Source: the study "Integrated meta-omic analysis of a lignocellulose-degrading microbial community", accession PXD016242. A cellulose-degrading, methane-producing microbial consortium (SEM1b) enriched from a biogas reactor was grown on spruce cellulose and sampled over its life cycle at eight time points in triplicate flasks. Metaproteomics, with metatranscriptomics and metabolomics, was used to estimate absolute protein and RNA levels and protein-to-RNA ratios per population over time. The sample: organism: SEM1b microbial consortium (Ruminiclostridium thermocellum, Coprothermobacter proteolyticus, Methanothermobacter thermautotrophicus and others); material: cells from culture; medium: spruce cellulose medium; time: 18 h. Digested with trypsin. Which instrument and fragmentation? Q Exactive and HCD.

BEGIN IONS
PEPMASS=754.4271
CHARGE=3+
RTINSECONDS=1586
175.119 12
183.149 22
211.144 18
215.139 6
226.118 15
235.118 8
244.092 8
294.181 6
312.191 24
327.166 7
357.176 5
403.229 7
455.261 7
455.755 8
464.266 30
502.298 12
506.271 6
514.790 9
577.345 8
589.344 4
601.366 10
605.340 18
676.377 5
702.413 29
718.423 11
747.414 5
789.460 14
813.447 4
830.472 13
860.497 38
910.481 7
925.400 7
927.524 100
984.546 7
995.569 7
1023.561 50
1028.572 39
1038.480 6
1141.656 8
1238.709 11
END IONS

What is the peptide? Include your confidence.
LASPHVIAAYPITPQTVVVER - 0.99

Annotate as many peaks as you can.
175.119 -> y1, 403.229 -> y3, 502.298 -> y4, 601.366 -> y5, 702.413 -> y6, 830.472 -> y7, 927.524 -> y8, 464.266 -> y8++, 1028.572 -> y9, 514.790 -> y9++, 1141.656 -> y10, 1238.709 -> y11, 506.271 -> b5, 605.340 -> b6, 718.423 -> b7, 789.460 -> b8, 860.497 -> b9, 1023.561 -> b10, 813.447 -> y7-NH3, 455.261 -> y8-H2O++, 455.755 -> y8-NH3++, 577.345 -> a6, 995.569 -> a10, 183.149 -> int(PI-CO), 211.144 -> int(PI), 215.139 -> int(IT), 226.118 -> int(PQ), 235.118 -> int(PH), 294.181 -> int(PIT-H2O), 312.191 -> int(PIT), 327.166 -> int(TPQ), 589.344 -> int(PHVIAA)
Further peaks fit a co-eluting peptide: DAGLLLSEEYGNAR/2 at m/z 754.37, with 244.092 -> b3, 357.176 -> b4, 925.400 -> y8, 1038.480 -> y9